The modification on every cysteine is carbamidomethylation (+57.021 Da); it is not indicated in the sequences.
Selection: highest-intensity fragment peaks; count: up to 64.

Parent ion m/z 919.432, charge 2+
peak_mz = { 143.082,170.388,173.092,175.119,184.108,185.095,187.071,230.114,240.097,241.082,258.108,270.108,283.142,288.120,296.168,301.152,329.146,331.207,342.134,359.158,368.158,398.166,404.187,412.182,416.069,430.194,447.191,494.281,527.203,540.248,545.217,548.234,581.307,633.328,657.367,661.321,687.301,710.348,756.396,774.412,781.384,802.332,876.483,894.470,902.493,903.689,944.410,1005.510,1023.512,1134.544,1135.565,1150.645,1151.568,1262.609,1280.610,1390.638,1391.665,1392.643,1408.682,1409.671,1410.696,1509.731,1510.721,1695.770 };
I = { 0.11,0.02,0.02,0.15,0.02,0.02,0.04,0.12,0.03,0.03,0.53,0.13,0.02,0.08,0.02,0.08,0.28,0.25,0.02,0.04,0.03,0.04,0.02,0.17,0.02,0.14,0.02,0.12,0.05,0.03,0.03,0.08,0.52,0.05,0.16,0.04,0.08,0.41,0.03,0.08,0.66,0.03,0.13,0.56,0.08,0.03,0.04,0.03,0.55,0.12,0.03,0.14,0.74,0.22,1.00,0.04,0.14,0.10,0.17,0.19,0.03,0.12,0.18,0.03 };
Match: [Carbamyl]-VDATQEQELAESYGVR (fairly high, 85%)
Modified residues: carbamylation on the N-terminus
Calculated monoisotopic mass: 1836.8490 Da
Explained intensity: 81%
Order not fixed by the main ion series: G14-V15
Annotated peaks: b1 at 143.082 | int(AT) at 173.092 | y1 at 175.119 | int(DA) at 187.071 | a2 at 230.114 | b2-H2O at 240.097 | b2 at 258.108 | int(DAT-H2O) at 270.108 | int(DAT) at 288.120 | a3 at 301.152 | b3 at 329.146 | y3 at 331.207 | int(TQE) at 359.158 | b4-H2O at 412.182 | b4 at 430.194 | y4 at 494.281 | b5-H2O at 540.248 | y5 at 581.307 | b6 at 687.301 | y6 at 710.348 | y7 at 781.384 | y8 at 894.470 | b8 at 944.410 | y9-H2O at 1005.510 | y9 at 1023.512 | y10-NH3 at 1134.544 | y10 at 1151.568 | y11-H2O at 1262.609 | y11 at 1280.610 | y12-NH3 at 1391.665 | y12 at 1408.682 | y13 at 1509.731 | y15 at 1695.770

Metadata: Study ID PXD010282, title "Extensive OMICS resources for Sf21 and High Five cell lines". Species in the dataset: Spodoptera frugiperda and Trichoplusia ni. For digestion, trypsin was used. The peak lists were processed by MaxQuant, which moves fragments of known charge to their 1+ m/z.